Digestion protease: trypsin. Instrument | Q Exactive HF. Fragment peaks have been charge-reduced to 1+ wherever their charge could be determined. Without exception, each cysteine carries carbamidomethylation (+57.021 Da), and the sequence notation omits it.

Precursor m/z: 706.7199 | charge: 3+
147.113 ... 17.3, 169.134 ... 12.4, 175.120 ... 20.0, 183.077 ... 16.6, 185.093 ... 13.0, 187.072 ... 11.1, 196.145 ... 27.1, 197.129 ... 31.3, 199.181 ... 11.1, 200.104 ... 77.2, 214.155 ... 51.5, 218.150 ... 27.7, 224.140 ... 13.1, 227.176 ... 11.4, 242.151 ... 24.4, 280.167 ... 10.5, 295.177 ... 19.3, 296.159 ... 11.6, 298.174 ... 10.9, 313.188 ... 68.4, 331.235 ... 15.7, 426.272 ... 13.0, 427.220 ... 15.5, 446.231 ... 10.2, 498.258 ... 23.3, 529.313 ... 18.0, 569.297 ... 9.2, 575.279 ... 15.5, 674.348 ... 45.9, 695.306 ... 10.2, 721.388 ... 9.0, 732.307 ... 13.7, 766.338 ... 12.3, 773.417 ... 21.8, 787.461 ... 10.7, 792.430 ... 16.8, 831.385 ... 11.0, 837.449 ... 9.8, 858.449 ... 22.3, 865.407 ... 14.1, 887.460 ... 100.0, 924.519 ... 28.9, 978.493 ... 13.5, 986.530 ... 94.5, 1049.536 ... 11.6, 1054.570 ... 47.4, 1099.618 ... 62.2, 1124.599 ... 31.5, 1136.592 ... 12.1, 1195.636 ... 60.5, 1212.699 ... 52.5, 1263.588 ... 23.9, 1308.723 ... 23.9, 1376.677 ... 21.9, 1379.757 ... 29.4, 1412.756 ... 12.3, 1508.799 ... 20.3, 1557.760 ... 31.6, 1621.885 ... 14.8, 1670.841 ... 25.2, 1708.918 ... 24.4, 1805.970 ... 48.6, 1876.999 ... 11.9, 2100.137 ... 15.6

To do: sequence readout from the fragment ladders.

The neutral mass of the precursor (m/z 706.7199, 3+) is 2117.138 Da.

y ions, from the C-terminus, starting at water plus a proton (19.018):
y1 147.113: +128.095 = K
y2 218.150: +71.037 = A
y3 331.235: +113.085 = L/I
y(n) 787.461: +456.226 = a gap, left open
y(n) 924.519: +137.058 = H
y(n) 1124.599: +200.080 = a gap that may be A + E (this step gives no order)
y(n) 1195.636: +71.037 = A
y(n) 1308.723: +113.087 = L/I
y(n) 1379.757: +71.034 = A
y(n) 1508.799: +129.042 = E
y(n) 1621.885: +113.086 = L/I
y(n) 1708.918: +87.033 = S
y(n) 1805.970: +97.052 = P
y(n) 1876.999: +71.029 = A
Last y ion to whole peptide (MH+): 241.15 = a gap that may be L/I + Q (this step gives no order)

b ladder, starting at 1.007 for a proton, read from the N-terminus:
b2 242.151: +241.144 = a gap that may be L/I + Q (this step gives no order)
b3 313.188: +71.037 = A

Reading, N- to C-terminus: (241.144 Da)APSLEALA(200.080 Da)H(456.226 Da)LAK (unresolved stretches are given as masses). L is written for L/I.

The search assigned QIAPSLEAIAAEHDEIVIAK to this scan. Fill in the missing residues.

241.144: QI, 241.143 by calculation
200.080: AE, 200.080 by calculation
456.226: DEIV, 456.222 by calculation
Total: 2117.137 Da calculated, 2117.138 Da from the precursor.

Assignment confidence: 99%
Matched peaks:
y1	147.113
internal-PS	185.093
a2	214.155
y2	218.150
b2-H2O	224.140
b2	242.151
b3-H2O	295.177
b3-NH3	296.159
b3	313.188
y3	331.235
internal-PSLE	427.220
internal-PSLEA	498.258
b7-H2O	721.388
y7	787.461
b8-H2O	792.430
y8	924.519
b19++	986.530
y10	1124.599
y11	1195.636
y12	1308.723
y13	1379.757
y14	1508.799
b15-H2O	1557.760
y15	1621.885
b16-H2O	1670.841
y16	1708.918
y17	1805.970
y18	1876.999